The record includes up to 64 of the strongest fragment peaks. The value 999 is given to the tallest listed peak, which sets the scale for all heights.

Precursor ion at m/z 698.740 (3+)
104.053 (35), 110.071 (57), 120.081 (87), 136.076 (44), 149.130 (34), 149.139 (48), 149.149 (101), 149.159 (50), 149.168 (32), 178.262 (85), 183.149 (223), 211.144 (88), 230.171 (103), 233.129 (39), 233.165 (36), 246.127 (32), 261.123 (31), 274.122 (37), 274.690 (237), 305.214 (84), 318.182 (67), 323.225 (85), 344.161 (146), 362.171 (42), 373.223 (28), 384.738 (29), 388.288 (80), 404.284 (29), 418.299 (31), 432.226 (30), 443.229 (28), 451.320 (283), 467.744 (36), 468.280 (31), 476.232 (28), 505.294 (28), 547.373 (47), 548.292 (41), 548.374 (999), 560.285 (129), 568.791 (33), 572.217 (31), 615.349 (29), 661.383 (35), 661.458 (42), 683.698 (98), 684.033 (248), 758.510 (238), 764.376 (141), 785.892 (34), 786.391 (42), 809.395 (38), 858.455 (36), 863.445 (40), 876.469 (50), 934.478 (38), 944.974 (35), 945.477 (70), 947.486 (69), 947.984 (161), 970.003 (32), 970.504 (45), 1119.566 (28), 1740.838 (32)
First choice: LFGMVLGSAPYTVPLPK[TMTpro]
Est. probability: 99%
PTMs: a TMTpro tag on K17
Monoisotopic mass: 2093.1920 Da
Bonds covered: 7 of 16
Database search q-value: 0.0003
Species: Mus musculus
Measured neutral mass: 2093.198 Da
Fragment annotation:
y2+: 548.37
y1+: 451.32
y4+: 758.51
y2++: 274.69
internal PL-CO: 183.15
internal PYT-H2O: 344.16
internal PL: 211.14
immonium F: 120.08
intact tag: 305.21
b3+: 318.18
b9+: 876.47
immonium Y: 136.08
y3+: 661.46
internal PYT: 362.17
b5+: 548.29
internal PY-CO: 233.13
b9-H2O+: 858.46
a2+: 233.17
immonium M: 104.05
internal PY: 261.12

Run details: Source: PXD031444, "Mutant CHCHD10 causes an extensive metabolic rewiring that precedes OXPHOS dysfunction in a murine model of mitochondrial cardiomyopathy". Sample source (organism): Mus musculus. The digestion used trypsin. Spectra from Orbitrap Fusion Lumos, fragmentation method HCD.